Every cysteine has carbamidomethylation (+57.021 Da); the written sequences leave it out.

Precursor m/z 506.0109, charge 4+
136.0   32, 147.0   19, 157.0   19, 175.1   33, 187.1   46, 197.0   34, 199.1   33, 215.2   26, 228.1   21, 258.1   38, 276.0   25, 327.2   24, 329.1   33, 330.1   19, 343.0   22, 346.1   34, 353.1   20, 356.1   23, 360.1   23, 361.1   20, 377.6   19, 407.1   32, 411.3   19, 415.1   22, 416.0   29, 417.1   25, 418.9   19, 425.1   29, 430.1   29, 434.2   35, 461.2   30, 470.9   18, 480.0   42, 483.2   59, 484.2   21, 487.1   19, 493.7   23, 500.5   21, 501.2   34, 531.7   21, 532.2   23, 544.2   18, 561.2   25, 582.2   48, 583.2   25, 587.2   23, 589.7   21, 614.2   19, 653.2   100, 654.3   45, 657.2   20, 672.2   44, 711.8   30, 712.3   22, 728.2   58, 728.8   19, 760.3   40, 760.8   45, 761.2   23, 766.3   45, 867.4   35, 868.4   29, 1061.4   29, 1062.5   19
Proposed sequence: SSTIIPDM[+15.9949]VGHTIAVHNGR
Estimated confidence: 99%
Modifications: oxidation on M8
Chemical formula: C85H141N27O28S
Calculated mass: 2020.0160 Da
Mass error: -0.7 ppm
Intensity explained: 35%
Bonds covered: 11 of 18
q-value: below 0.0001
From protein: Small ribosomal subunit protein uS19 (rpsS, Q110B1)
Residues: 37-55
Organism: Trichodesmium erythraeum
Residues the ladder does not order: S1-T3, D7-V9, G10-H11, N17-G18
Fragment annotation: {"147.0": "a2", "157.0": "b2-H2O or y1-H2O", "175.1": "y1", "258.1": "b3-H2O", "276.0": "b3", "327.2": "y6 2+", "346.1": "y3", "434.2": "y8 2+", "483.2": "y4", "493.7": "y9-H2O 2+", "531.7": "y10 2+", "582.2": "y5", "653.2": "y6", "712.3": "y13 2+", "760.3": "y14 2+", "766.3": "y7", "867.4": "y8", "1061.4": "y10", "1062.5": "y10 iso1"}

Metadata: Origin (species): Trichodesmium erythraeum IMS101. Sample conditions: strain: IMS101. The digest was prepared with trypsin. Mass spectrometer used: Orbitrap Fusion. Fragment m/z values are accurate only to about 0.5.